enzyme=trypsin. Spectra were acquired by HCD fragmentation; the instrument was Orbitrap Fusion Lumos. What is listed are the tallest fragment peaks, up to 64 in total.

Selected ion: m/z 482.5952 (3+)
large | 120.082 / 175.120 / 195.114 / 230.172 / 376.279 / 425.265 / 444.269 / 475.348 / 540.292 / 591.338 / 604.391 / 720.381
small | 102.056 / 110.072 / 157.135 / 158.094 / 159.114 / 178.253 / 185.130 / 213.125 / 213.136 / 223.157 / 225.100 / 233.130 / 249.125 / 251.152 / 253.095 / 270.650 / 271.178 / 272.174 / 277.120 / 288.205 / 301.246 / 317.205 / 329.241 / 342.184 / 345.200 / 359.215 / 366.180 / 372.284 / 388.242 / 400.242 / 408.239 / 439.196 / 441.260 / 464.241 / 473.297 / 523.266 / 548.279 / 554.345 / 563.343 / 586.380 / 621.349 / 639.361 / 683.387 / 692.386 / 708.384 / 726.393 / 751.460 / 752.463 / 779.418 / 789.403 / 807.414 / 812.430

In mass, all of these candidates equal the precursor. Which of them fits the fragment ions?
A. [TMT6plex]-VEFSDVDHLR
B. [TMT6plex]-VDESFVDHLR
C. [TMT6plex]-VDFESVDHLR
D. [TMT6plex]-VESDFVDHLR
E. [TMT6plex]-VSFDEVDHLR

The peptide is [TMT6plex]-VDFESVDHLR (C). The counts of b and y ions that match are 10 for A, 10 for B, 13 for C, 9 for D and 10 for E.

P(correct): 99%
Labelled peaks: 102.056 Imm-E; 110.072 Imm-H; 120.082 Imm-F; 158.094 y1-17; 175.120 y1; 213.136 y3^2; 223.157 int HL-28; 225.100 int DH-28; 230.172 cleaved tag; 249.125 int FE-28; 251.152 int HL; 253.095 int DH; 270.650 y4^2; 271.178 y2-17; 277.120 int FE; 288.205 y2; 301.246 a1; 329.241 b1; 366.180 int DHL; 408.239 y3-17; 425.265 y3; 439.196 int SVDH; 444.269 b2; 523.266 y4-17; 540.292 y4; 563.343 a3; 591.338 b3; 621.349 y5-18; 639.361 y5; 692.386 a4; 708.384 y6-18; 720.381 b4; 726.393 y6; 779.418 a5; 789.403 b5-18; 807.414 b5